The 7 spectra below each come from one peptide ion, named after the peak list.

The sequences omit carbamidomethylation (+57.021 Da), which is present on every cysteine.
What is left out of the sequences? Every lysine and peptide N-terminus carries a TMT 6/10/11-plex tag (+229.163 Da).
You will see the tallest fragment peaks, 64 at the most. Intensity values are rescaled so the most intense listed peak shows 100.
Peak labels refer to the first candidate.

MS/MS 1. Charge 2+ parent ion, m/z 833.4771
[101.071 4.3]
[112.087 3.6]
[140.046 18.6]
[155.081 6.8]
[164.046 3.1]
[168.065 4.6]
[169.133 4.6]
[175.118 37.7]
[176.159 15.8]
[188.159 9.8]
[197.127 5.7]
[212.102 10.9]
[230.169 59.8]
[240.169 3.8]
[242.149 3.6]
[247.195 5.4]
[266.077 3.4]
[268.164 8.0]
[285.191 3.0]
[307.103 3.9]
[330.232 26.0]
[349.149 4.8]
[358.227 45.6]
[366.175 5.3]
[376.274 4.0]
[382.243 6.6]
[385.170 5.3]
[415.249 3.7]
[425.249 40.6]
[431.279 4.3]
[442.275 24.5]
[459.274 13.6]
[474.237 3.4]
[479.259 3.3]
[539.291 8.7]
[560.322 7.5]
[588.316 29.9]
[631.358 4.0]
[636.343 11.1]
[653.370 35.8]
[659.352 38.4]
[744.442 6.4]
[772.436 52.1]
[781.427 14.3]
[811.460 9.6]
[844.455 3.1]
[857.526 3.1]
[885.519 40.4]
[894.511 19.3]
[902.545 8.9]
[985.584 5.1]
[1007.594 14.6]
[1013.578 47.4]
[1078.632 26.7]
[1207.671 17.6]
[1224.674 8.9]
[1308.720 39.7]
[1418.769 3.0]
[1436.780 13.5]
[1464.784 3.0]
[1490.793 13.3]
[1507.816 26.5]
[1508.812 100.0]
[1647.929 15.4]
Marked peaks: 101.07 Q immonium | 112.09 R-NH3 immonium | 155.08 internal-PG | 175.12 y1 | 212.10 internal-PN | 230.17 tag ion | 242.15 internal-LQ | 268.16 internal-PGI | 330.23 a1 | 358.23 b1 | 366.18 internal-PNPG | 425.25 y4-NH3 | 431.28 a2 | 442.28 y4 | 459.27 b2 | 479.26 internal-PNPGI | 539.29 y5-NH3 | 560.32 a3 | 588.32 b3 | 631.36 a4 | 636.34 y6-NH3 | 653.37 y6 | 659.35 b4 | 744.44 a5 | 772.44 b5 | 781.43 y7 | 857.53 a6 | 885.52 b6 | 894.51 y8 | 985.58 a7 | 1007.59 y9 | 1013.58 b7 | 1078.63 y10 | 1207.67 y11 | 1224.67 b9 | 1308.72 y12
First choice: QTEALLQPNPGIR, probability 99%
Chemical formula: C70[13C]4H125N20[15N]O22; Calculated mass: 1664.9413 Da; Mass error: -1.0 ppm; Species: Nematostella vectensis

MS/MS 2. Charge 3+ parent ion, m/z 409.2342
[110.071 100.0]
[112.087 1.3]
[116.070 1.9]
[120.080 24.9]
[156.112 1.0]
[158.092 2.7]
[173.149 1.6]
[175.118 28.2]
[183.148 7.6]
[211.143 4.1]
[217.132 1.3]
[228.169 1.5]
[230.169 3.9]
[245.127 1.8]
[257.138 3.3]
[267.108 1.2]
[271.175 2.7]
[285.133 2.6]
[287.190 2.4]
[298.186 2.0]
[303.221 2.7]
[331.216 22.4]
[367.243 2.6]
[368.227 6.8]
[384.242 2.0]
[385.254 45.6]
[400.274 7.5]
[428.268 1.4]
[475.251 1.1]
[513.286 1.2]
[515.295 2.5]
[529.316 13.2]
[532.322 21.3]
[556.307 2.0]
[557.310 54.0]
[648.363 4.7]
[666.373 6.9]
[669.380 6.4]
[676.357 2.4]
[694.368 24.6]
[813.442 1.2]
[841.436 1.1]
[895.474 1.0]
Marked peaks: 110.07 H immonium | 112.09 R-NH3 immonium | 120.08 F immonium | 158.09 y1-NH3 | 175.12 y1 | 183.15 internal-PI-CO | 211.14 internal-PI | 217.13 internal-FP-CO | 230.17 tag ion | 245.13 internal-FP | 257.14 internal-HF-CO | 267.11 internal-EH | 271.18 y2-NH3 | 285.13 internal-HF | 303.22 a1 | 331.22 b1 | 367.24 y3-H2O | 368.23 y3-NH3 | 385.25 y3 | 400.27 a2 | 428.27 b2 | 515.30 y4-NH3 | 529.32 a3 | 532.32 y4 | 557.31 b3 | 666.37 a4 | 669.38 y5 | 676.36 b4-H2O | 694.37 b4 | 813.44 a5 | 841.44 b5 | 895.47 y7
First choice: TPEHFPIR, probability 99%
Chemical formula: C54[13C]4H89N14[15N]O14; Calculated mass: 1224.6818 Da; Mass error: -0.8 ppm; Species: Nematostella vectensis

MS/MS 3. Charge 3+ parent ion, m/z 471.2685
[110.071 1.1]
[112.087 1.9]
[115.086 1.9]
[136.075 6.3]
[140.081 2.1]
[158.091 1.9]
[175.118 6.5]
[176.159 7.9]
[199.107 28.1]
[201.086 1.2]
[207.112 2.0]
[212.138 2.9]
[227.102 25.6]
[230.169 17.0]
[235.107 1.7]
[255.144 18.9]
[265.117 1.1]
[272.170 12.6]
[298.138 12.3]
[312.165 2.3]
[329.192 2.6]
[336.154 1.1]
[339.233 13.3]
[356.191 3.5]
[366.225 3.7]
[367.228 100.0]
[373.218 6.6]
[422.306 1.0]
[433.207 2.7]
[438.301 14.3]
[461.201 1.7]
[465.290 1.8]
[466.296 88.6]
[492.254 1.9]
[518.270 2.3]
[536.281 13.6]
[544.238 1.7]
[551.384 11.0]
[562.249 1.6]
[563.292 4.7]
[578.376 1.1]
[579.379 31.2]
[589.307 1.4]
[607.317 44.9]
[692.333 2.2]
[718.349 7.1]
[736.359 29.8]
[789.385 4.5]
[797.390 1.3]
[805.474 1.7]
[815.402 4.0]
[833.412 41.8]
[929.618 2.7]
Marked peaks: 110.07 H immonium | 112.09 R-NH3 immonium | 136.08 Y immonium | 158.09 y1-NH3 | 175.12 y1 | 199.11 internal-TP | 201.09 internal-EA | 207.11 internal-AY-CO | 227.10 internal-PE | 230.17 tag ion | 235.11 internal-AY | 255.14 y2-NH3 | 265.12 internal-YT | 272.17 y2 | 298.14 internal-PEA | 336.15 internal-AYT | 339.23 a1 | 356.19 y3-NH3 | 367.23 b1 | 373.22 y3 | 433.21 internal-AYTP | 438.30 a2 | 461.20 internal-PEAY | 466.30 b2 | 518.27 y4-H2O | 536.28 y4 | 551.38 a3 | 562.25 internal-PEAYT | 579.38 b3 | 589.31 y5-H2O | 607.32 y5 | 718.35 y6-H2O | 736.36 y6 | 805.47 b5 | 815.40 y7-H2O | 833.41 y7
First choice: HVLPEAYTPR, probability 99%
Chemical formula: C62[13C]4H103N16[15N]O17; Calculated mass: 1410.7822 Da; Mass error: +1.0 ppm; Species: Nematostella vectensis

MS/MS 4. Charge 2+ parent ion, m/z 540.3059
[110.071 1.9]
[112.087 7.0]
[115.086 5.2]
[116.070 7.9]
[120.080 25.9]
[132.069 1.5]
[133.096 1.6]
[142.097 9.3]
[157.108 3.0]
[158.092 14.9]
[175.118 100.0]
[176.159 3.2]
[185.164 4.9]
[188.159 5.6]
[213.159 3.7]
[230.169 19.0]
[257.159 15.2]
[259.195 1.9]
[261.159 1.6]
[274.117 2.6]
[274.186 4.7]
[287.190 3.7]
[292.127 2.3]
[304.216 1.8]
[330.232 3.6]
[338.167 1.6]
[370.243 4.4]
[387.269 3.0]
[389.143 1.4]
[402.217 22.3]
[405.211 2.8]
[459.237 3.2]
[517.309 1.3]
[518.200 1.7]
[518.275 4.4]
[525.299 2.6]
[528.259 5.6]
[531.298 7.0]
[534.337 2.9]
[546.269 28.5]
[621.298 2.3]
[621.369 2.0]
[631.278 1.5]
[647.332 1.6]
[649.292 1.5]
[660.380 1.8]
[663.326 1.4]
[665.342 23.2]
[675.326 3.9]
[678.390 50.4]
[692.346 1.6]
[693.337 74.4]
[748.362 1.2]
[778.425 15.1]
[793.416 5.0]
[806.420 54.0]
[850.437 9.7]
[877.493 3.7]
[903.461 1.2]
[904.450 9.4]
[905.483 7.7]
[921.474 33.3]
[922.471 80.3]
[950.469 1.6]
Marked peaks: 112.09 R-NH3 immonium | 120.08 F immonium | 157.11 y1-H2O | 158.09 y1-NH3 | 175.12 y1 | 185.16 internal-LV-CO | 213.16 internal-LV | 230.17 tag ion | 257.16 y2-NH3 | 259.20 a1 | 261.16 internal-FL | 274.12 internal-GSF-H2O | 274.19 y2 | 287.19 b1 | 292.13 internal-GSF | 370.24 y3-NH3 | 387.27 y3 | 402.22 b2 | 405.21 internal-GSFL | 459.24 b3 | 517.31 y4-NH3 | 518.28 a4 | 528.26 b4-H2O | 531.30 precursor-H2O^2+ | 534.34 y4 | 546.27 b4 | 621.37 y5 | 660.38 y6-H2O | 665.34 a5 | 675.33 b5-H2O | 678.39 y6 | 693.34 b5 | 778.43 a6 | 793.42 y7 | 806.42 b6 | 877.49 a7 | 905.48 b7
First choice: GDGSFLVR, probability 99%
Chemical formula: C45[13C]4H79N12[15N]O14; Calculated mass: 1078.5974 Da; Mass error: -0.1 ppm; Species: Nematostella vectensis

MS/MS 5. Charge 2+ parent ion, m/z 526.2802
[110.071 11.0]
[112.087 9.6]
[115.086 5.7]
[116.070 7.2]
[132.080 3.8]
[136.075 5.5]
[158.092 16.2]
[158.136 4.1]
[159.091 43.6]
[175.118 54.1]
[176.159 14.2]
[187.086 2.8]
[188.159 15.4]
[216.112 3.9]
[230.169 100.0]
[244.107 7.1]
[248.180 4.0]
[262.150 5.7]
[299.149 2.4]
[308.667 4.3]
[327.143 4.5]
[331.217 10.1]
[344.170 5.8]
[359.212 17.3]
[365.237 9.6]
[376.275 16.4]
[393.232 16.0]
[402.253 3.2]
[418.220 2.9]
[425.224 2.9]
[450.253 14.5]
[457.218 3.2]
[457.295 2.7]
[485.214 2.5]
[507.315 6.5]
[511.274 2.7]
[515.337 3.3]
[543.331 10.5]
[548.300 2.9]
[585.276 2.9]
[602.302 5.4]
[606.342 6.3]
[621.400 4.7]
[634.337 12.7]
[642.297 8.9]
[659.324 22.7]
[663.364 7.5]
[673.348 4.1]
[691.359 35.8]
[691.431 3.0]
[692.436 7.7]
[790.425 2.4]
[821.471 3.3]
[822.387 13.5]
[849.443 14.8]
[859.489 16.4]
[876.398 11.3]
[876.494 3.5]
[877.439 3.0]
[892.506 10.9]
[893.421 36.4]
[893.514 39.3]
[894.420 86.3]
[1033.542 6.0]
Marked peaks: 112.09 R-NH3 immonium | 136.08 Y immonium | 158.09 y1-NH3 | 159.09 W immonium | 175.12 y1 | 230.17 tag ion | 344.17 y2-NH3 | 365.24 a1 | 393.23 b1 | 418.22 y3 | 450.25 b2 | 585.28 y5-NH3 | 602.30 y5 | 606.34 a4 | 634.34 b4 | 642.30 y6-NH3 | 659.32 y6 | 663.36 a5 | 673.35 b5-H2O | 691.36 b5 | 849.44 a6 | 877.44 b6
First choice: YGPSGWR, probability 98%
Chemical formula: C46[13C]4H71N12[15N]O12; Calculated mass: 1050.5450 Da; Mass error: +0.8 ppm

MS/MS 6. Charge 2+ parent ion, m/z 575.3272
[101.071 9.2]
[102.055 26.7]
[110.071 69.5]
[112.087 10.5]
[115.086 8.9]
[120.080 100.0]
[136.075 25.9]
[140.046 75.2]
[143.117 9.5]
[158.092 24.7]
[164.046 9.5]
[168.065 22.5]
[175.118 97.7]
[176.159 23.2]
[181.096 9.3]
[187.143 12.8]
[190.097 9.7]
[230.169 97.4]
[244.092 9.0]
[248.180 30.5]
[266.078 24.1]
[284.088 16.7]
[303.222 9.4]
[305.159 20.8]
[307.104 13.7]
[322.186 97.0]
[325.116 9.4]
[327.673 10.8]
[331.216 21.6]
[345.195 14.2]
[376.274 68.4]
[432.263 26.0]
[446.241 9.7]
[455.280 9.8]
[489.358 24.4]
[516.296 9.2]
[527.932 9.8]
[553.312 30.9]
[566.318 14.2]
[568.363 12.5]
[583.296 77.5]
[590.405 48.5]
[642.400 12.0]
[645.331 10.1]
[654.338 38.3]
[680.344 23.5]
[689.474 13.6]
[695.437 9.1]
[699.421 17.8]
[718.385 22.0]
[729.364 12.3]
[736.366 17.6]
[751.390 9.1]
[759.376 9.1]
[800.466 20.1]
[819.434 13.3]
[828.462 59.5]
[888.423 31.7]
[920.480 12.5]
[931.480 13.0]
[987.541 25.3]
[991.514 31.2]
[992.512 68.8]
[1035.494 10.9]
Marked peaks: 102.06 E immonium | 112.09 R-NH3 immonium | 120.08 F immonium | 158.09 y1-NH3 | 175.12 y1 | 230.17 tag ion | 303.22 a1 | 305.16 y2-NH3 | 322.19 y2 | 331.22 b1 | 432.26 b2 | 566.32 precursor-H2O^2+ | 642.40 b4 | 699.42 b5 | 718.39 y6 | 800.47 a6 | 819.43 y7 | 828.46 b6
First choice: TTPLGEFR, probability 99%
Chemical formula: C49[13C]4H85N12[15N]O15; Calculated mass: 1148.6393 Da; Mass error: +0.5 ppm; Species: Nematostella vectensis

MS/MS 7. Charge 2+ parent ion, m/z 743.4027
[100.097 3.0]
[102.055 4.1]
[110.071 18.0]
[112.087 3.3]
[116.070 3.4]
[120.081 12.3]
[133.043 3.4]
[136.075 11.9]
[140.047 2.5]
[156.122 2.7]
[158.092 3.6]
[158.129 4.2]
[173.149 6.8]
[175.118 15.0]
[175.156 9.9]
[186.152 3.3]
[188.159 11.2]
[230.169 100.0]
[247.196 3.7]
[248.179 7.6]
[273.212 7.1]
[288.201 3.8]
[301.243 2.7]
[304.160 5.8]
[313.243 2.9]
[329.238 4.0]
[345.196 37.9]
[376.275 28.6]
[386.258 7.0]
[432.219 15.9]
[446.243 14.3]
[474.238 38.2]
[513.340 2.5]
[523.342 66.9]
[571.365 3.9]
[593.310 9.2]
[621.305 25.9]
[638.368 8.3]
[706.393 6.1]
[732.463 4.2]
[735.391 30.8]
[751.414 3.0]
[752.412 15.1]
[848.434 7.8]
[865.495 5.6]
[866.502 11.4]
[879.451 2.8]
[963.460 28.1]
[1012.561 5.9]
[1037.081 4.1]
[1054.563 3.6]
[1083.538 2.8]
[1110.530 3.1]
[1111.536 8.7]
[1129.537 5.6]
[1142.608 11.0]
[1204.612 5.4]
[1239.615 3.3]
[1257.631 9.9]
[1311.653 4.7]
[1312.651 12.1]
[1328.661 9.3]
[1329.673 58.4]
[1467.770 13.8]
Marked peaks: 102.06 E immonium | 120.08 F immonium | 230.17 tag ion | 345.20 b1 | 376.28 y1 | 446.24 a2 | 474.24 b2 | 523.34 y2 | 593.31 a3 | 621.31 b3 | 638.37 y3 | 735.39 y4-NH3 | 752.41 y4 | 848.43 b5 | 865.50 y5 | 963.46 b6 | 1012.56 y6 | 1110.53 b7
First choice: DEFLNDFK, probability 99%
Chemical formula: C63[13C]8H106N12[15N]2O20; Calculated mass: 1484.7917 Da; Mass error: -0.6 ppm; Species: Nematostella vectensis

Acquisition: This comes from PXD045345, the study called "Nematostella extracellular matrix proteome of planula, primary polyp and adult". Taxonomy: Nematostella vectensis. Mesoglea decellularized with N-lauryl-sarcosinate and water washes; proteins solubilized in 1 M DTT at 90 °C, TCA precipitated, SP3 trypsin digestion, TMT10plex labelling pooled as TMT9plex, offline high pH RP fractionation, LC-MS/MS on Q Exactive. Enzyme: trypsin. Acquisition was done on Q Exactive.